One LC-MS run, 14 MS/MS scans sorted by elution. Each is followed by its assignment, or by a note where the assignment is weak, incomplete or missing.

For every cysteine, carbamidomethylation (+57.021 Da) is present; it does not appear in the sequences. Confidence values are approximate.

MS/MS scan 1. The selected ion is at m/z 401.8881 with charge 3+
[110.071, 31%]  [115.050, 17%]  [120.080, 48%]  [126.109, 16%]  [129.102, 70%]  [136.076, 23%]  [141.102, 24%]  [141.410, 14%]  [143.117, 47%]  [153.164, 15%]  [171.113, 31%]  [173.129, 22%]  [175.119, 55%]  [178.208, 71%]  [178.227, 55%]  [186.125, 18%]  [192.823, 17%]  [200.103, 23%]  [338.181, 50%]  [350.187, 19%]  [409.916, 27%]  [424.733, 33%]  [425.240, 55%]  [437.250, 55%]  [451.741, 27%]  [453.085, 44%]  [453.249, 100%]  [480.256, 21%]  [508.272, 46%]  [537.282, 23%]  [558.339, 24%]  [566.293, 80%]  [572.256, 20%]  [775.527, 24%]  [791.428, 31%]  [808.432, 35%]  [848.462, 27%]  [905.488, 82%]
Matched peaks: y1+ +R = 175.119 | y2+ +Y = 338.181 | y3+ +V = 437.250 | y4+ +E = 566.293 | y5+ +K[GG] = 808.432 | y6+ +P = 905.488 | y6++ = 453.249 | b2+ +VA = 171.113 | y7-H2O++ = 508.272 | b7-H2O+ = 848.462 | b7-H2O++ = 424.733 | a2+ = 143.117 | int. AQ = 200.103 | Imm-Y = 136.076
First choice: VAQPK[GG]EVYR
Est. probability: 99%
Other contenders: -
Modifications: a diglycine remnant of ubiquitin on K5 | Theoretical neutral mass: 1202.6408 Da | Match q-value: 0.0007 | Protein match: Heterogeneous nuclear ribonucleoprotein D-like (HNRNPDL, O14979) | Organism: Homo sapiens | Measured neutral mass: 1202.642 Da | Stretches of unproven order: V1-A2

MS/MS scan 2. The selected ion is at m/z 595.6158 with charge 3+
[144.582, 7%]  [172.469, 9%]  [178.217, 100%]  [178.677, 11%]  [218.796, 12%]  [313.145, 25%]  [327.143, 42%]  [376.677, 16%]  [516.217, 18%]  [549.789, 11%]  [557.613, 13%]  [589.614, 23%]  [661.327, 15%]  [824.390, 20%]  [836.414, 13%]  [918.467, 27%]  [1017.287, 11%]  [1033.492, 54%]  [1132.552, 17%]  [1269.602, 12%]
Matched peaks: y4+ = 661.327 | y7+ +GSL = 918.467 | y8+ +D = 1033.492 | y9+ +V = 1132.552 | y13++ = 824.390 | b4+ = 516.217 | b5++ +H = 327.143 | b6++ +V = 376.677 | parent-H2O+++ = 589.614
First choice: HSQYHVDGSLEK[GG]DR
Est. probability: 90%
Other contenders: -
Modifications: a diglycine remnant of ubiquitin on K12 | Theoretical neutral mass: 1783.8238 Da | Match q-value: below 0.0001 | Protein match: Serine/threonine-protein phosphatase PGAM5, mitochondrial (PGAM5, Q96HS1) | Organism: Homo sapiens | Measured neutral mass: 1783.826 Da | Stretches of unproven order: S2-Y4, G8-L10, E11-R14

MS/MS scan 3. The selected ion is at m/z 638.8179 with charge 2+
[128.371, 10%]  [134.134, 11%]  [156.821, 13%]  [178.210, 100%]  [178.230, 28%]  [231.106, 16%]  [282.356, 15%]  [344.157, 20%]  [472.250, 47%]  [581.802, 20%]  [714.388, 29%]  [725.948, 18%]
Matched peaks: y5+ = 344.157 | y6+ +K = 472.250 | y7+ +K[GG] = 714.388 | y11++ = 581.802
First choice: GGGDYLK[GG]KPGGGG
Est. probability: 65%
Other contenders: GGGDYLKK[GG]PGGGG [20%]
Protein match: 1-acyl-sn-glycerol-3-phosphate acyltransferase alpha (AGPAT1, Q99943) | Organism: Homo sapiens | Measured neutral mass: 1275.621 Da

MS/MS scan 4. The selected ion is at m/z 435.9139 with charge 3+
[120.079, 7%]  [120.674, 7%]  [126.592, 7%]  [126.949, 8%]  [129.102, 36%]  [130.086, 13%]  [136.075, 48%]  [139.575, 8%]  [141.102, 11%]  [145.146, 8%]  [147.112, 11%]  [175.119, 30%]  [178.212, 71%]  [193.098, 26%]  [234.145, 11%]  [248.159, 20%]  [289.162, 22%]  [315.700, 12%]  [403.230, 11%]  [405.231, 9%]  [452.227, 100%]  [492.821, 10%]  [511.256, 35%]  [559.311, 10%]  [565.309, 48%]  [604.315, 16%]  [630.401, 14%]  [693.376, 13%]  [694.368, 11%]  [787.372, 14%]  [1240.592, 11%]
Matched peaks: y1+ +R = 175.119 | y2+ +N = 289.162 | y3+ +Y = 452.227 | y4+ +L = 565.309 | y5+ +Q = 693.376 | Imm-Y = 136.075
First choice: KK[GG]LEQLYNR
Est. probability: 90%
Other contenders: K[GG]KLEQLYNR [5%]
Modifications: a diglycine remnant of ubiquitin on K2 | Theoretical neutral mass: 1304.7201 Da | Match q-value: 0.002 | Protein match: DCN1-like protein 1 (DCUN1D1, Q96GG9) | Organism: Homo sapiens | Measured neutral mass: 1304.720 Da | Stretches of unproven order: K1-E4

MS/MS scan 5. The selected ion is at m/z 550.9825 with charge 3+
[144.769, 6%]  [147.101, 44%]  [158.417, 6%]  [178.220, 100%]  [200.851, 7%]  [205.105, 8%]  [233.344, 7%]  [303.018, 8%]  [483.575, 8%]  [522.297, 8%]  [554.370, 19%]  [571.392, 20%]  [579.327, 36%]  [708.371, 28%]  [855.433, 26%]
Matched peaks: y4+ = 522.297 | y5+ +G = 579.327 | y6+ +E = 708.371 | y7+ +F = 855.433 | b6+ = 554.370
First choice: KGLAAIK[GG]FEGAIYR
Est. probability: 80%
Other contenders: K[GG]GLAAIKFEGAIYR [10%]
Protein match: Trifunctional purine biosynthetic protein adenosine-3 (GART, P22102) | Organism: Homo sapiens | Measured neutral mass: 1649.926 Da

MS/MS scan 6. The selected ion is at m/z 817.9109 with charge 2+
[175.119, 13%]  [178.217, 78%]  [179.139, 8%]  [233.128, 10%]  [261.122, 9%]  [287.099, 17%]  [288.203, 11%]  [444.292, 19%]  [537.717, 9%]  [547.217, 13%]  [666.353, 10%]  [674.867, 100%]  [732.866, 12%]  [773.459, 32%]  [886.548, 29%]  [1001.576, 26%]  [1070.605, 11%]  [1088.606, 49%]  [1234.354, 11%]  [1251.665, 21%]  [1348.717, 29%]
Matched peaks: y1+ +R = 175.119 | y2+ +L = 288.203 | y4+ +GV = 444.292 | y6+ +SK[GG] = 773.459 | y7+ +L = 886.548 | y8+ +D = 1001.576 | y9+ +S = 1088.606 | y10+ +Y = 1251.665 | y11+ +P = 1348.717 | y11++ = 674.867 | b4+ = 287.099 | b6+ +PY = 547.217 | y9-H2O+ = 1070.605 | y11-NH3++ = 666.353 | int. PY-CO = 233.128 | int. PY = 261.122
First choice: GGGDPYSDLSK[GG]GVLR
Est. probability: 99%
Other contenders: -
Modifications: a diglycine remnant of ubiquitin on K11 | Theoretical neutral mass: 1633.8060 Da | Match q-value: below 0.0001 | Protein match: Metal transporter CNNM3 (CNNM3, Q8NE01) | Organism: Homo sapiens | Measured neutral mass: 1633.807 Da | Stretches of unproven order: G1-D4, S10-K11, G12-V13

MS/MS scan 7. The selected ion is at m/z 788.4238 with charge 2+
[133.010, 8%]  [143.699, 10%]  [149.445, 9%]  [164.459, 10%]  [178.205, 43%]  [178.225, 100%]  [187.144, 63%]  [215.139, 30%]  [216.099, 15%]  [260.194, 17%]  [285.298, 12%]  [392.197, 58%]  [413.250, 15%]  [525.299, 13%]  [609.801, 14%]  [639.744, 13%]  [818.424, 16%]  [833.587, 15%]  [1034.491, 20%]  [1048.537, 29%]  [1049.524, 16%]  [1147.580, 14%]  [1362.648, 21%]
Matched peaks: y2+ +KI = 260.194 | y7+ = 818.424 | y9+ +MV = 1048.537 | b2+ +TL = 215.139 | a2+ = 187.144
First choice: TLAK[GG]MVESQDVKI
Est. probability: 90%
Other contenders: -
Modifications: a diglycine remnant of ubiquitin on K4 | Theoretical neutral mass: 1574.8338 Da | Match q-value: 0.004 | Protein match: Bone morphogenetic protein receptor type-1A (BMPR1A, P36894) | Organism: Homo sapiens | Measured neutral mass: 1574.833 Da | Stretches of unproven order: T1-L2, A3-K4, M5-V6, E7-V11, K12-I13

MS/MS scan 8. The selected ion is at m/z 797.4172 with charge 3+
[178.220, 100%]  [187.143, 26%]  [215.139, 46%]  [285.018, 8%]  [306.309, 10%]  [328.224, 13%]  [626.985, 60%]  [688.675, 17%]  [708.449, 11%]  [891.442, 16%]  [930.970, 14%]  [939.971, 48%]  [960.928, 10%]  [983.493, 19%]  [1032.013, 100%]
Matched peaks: y14++ = 891.442 | y15++ +P = 939.971 | y16++ +S = 983.493 | y17++ +P = 1032.013 | b2+ +TL = 215.139 | b3+ +I = 328.224 | y15-H2O++ = 930.970 | a2+ = 187.143
First choice: TLIPSPPPRPK[GG]NPVFDDEEK
Est. probability: 75%
Other contenders: TLIPSPPPRPKNPVFDDEEK[GG] [15%]
Protein match: ADP-ribosylation factor-binding protein GGA3 (GGA3, Q9NZ52) | Organism: Homo sapiens | Measured neutral mass: 2389.230 Da

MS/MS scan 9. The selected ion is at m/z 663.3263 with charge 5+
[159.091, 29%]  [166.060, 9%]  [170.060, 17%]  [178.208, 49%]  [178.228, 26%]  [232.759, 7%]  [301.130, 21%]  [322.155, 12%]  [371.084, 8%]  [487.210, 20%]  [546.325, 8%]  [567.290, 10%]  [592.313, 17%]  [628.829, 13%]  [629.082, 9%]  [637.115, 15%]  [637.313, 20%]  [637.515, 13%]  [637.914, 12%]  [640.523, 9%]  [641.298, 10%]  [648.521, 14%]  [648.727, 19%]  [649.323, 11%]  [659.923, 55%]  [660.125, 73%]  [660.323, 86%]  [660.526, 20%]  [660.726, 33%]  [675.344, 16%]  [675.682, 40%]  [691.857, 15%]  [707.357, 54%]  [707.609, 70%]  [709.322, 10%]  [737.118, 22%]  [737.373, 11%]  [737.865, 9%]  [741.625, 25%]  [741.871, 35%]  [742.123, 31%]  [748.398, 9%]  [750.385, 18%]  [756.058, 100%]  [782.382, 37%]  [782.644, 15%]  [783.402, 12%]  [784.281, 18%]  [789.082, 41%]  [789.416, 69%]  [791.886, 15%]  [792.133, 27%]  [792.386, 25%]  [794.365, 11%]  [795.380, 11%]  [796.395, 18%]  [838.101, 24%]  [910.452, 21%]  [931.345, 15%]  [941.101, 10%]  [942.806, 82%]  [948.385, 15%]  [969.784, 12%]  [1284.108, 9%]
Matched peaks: y5+ = 546.325 | y12++ = 691.857 | y13++ +L = 748.398 | y17+++ = 675.344 | y18+++ +K[GG] = 756.058 | y19+++ +V = 789.082 | y20+++ +F = 838.101 | y22+++ +GC = 910.452 | y23+++ +P = 942.806 | b3+ +WYH = 487.210 | b7+ = 948.385 | a2+ = 322.155 | parent-NH3^5 = 659.923 | Imm-W = 159.091 | parent-NH3^5 isotope = 660.125 | parent-NH3^5 2nd isotope = 660.323 | parent-NH3^5 3rd isotope = 660.526 | y19+++ isotope = 789.416
First choice: WYHPGCFVK[GG]NREELGFRPEYSASQLK
Est. probability: 90%
Other contenders: -
Modifications: a diglycine remnant of ubiquitin on K9 | Theoretical neutral mass: 3311.5935 Da | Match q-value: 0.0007 | Protein match: Poly [ADP-ribose] polymerase 1 (PARP1, P09874) | Organism: Homo sapiens | Measured neutral mass: 3311.595 Da | Stretches of unproven order: W1-H3, G5-C6, N10-E13, G15-S21, A22-K26

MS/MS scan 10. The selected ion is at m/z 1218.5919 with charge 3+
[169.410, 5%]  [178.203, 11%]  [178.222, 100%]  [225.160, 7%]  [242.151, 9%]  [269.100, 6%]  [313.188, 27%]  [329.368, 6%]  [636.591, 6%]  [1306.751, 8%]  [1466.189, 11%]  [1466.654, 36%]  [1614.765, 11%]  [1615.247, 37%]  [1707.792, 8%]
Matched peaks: y25++ = 1466.189 | y28++ +PTV = 1614.765 | b2+ +IQ = 242.151 | b3+ +A = 313.188
First choice: IQALPTVPVTEEHVGSGLECPVCK[GG]DDYALGER
Est. probability: 60%
Other contenders: none of these [40%]
Measured neutral mass: 3652.754 Da

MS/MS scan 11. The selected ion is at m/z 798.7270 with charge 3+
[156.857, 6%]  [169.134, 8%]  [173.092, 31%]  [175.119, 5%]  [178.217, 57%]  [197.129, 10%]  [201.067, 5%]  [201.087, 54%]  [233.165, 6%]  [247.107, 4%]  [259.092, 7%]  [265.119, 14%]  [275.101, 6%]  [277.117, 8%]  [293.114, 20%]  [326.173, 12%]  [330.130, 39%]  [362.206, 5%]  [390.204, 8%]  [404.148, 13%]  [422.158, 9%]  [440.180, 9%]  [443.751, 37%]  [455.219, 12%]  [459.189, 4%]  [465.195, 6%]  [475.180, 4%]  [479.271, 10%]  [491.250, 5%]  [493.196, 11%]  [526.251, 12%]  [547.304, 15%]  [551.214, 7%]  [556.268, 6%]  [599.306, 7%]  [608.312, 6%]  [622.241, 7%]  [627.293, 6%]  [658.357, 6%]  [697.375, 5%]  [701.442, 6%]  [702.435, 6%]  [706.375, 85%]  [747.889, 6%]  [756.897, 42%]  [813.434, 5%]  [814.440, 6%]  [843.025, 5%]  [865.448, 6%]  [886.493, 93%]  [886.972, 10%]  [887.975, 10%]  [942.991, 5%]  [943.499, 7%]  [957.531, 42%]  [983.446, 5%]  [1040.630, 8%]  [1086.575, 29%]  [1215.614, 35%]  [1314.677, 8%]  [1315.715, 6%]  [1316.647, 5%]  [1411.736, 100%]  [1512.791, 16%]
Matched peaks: y1+ +R = 175.119 | y5+ = 547.304 | y7+ +PK[GG] = 886.493 | y7++ = 443.751 | y8+ +A = 957.531 | y8++ = 479.271 | y9+ +E = 1086.575 | y10+ +E = 1215.614 | y10++ = 608.312 | y11+ +V = 1314.677 | y12+ +P = 1411.736 | y12++ = 706.375 | y13+ +T = 1512.791 | y13++ = 756.897 | y14++ +L = 813.434 | y15++ +F = 886.972 | b2+ +AE = 201.087 | b3+ +E = 330.130 | b4+ +Y = 493.196 | b5+ +E = 622.241 | b8+ +FLT = 983.446 | y10-H2O++ = 599.306 | y12-H2O++ = 697.375 | y13-H2O++ = 747.889 | y16-NH3++ = 942.991 | b4-H2O+ = 475.180 | a2+ = 173.092 | a4+ = 465.195 | int. PV-CO = 169.134 | int. PV = 197.129 | int. EE = 259.092 | int. EY-CO = 265.119 | int. EY-H2O = 275.101 | int. EF = 277.117 | int. EY = 293.114 | int. PVE = 326.173 | int. FLT = 362.206 | int. EFL = 390.204 | int. EEY-H2O = 404.148 | int. EEY = 422.158 | int. YEF = 440.180 | int. EFLT = 491.250 | int. PVEEA = 526.251 | y16-NH3++ isotope = 943.499
First choice: AEEYEFLTPVEEAPK[GG]GMLAR
Est. probability: 99%
Other contenders: -
Modifications: a diglycine remnant of ubiquitin on K15 | Theoretical neutral mass: 2393.1573 Da | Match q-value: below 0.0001 | Protein match: Rho GDP-dissociation inhibitor 1 (ARHGDIA, P52565) | Organism: Homo sapiens | Measured neutral mass: 2393.159 Da | Stretches of unproven order: A1-E2, P14-K15, G16-A19

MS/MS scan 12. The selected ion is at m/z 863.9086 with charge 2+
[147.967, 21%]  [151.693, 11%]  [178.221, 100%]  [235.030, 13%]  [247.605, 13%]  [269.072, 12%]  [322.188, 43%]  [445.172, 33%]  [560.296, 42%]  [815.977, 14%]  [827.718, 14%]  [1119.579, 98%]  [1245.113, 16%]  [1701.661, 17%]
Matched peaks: y2+ +FR = 322.188 | y8+ = 1119.579 | y8++ = 560.296 | b4+ = 445.172
First choice: [Gln->pyro-Glu]-QFDAYPK[GG]TLEDFR
Est. probability: 90%
Other contenders: -
Modifications: cyclisation to pyroglutamate on the N-terminus and a diglycine remnant of ubiquitin on K7 | Theoretical neutral mass: 1725.7998 Da | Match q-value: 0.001 | Protein match: Endoplasmic reticulum-Golgi intermediate compartment protein 3 (ERGIC3, Q9Y282) | Organism: Homo sapiens | Measured neutral mass: 1725.803 Da | Stretches of unproven order: Q1-A4, P6-D11, F12-R13

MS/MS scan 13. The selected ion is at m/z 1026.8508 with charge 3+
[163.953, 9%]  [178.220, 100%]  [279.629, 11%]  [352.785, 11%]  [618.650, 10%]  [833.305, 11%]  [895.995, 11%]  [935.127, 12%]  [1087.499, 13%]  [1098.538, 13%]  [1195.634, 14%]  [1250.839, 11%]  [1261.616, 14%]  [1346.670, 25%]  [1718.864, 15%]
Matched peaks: y10+ = 1346.670 | y14+ = 1718.864 | b10+ = 1098.538 | b11+ +Y = 1261.616
First choice: RAEISNAIDQYVTGTIGEDEDLIK[GG]WK
Est. probability: 55%
Other contenders: none of these [45%]
Measured neutral mass: 3077.531 Da

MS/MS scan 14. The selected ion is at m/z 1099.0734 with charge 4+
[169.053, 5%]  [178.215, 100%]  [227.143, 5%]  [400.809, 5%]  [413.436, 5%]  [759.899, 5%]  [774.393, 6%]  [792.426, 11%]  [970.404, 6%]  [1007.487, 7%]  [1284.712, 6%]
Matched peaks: y9+ = 1007.487 | b6+ = 792.426 | b23++ = 1284.712
First choice: TK[GG]STFLPPLPTSVQNLAHPPEVVLTDFQTLDGSQYNPVK
Est. probability: 60%
Other contenders: none of these [40%]
Measured neutral mass: 4392.264 Da

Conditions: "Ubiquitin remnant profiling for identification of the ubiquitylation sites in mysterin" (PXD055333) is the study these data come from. Organism: Homo sapiens. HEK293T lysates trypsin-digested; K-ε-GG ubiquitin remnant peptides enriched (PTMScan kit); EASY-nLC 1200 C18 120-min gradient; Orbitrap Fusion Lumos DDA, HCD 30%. Experimental condition: strain: HEK293T; material: cells; extract: K-ε-GG ubiquitin remnant peptide enrichment. Peptides were produced with trypsin as the protease. Spectra from Orbitrap Fusion Lumos, fragmentation method HCD.